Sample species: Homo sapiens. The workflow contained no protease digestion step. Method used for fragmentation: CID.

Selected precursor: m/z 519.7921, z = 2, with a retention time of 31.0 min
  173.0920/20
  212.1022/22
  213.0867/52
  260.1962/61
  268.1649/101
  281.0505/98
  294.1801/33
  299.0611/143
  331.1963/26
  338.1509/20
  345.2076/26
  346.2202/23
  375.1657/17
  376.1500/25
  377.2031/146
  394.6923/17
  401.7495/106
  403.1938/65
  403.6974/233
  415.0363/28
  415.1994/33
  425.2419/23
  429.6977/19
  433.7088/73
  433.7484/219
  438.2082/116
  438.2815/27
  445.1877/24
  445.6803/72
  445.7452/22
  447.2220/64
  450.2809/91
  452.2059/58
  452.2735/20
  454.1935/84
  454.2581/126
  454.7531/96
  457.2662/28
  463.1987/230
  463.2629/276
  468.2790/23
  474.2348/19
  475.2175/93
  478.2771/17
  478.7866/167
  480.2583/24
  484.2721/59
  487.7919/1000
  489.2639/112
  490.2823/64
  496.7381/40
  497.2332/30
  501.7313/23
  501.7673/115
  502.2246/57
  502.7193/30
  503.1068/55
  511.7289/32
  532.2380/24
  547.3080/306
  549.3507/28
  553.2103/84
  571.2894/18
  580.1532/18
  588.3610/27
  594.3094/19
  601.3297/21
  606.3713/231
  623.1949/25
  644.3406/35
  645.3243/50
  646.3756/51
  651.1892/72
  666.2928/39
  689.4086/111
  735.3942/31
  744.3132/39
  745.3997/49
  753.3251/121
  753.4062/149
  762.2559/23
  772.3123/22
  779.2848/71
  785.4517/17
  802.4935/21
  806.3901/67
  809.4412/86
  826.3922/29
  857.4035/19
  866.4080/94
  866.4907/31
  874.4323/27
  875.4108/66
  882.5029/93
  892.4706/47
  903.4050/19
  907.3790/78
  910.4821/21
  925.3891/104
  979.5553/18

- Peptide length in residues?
  Residue count: 9.

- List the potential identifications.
  ATIM[Oxidation]GVRFK
Estimated confidence: high
Lower-ranked matches: none

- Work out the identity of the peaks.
  173.0920 -> b2+, 268.1649 -> b3-H2O+, 294.1801 -> y2+, 345.2076 -> y6-CH4SO++, 377.2031 -> y6++, 401.7495 -> y7-CH4SO++, 415.1994 -> b4-H2O+, 433.7484 -> y7++, 450.2809 -> y3+, 452.2735 -> y8-CH4SO++, 484.2721 -> y8++, 487.7919 -> p-CH4SO++, 549.3507 -> y4+, 571.2894 -> b6-H2O+, 606.3713 -> y5+, 689.4086 -> y6-CH4SO+, 745.3997 -> b7+, 753.4062 -> y6+, 802.4935 -> y7-CH4SO+, 866.4907 -> y7+, 892.4706 -> b8+
Further peaks fit a co-eluting peptide: QTYVGITEK (2+, m/z 519.78): 490.2823 -> y4+, 547.3080 -> y5+, 646.3756 -> y6+, 809.4412 -> y7+, 910.4821 -> y8+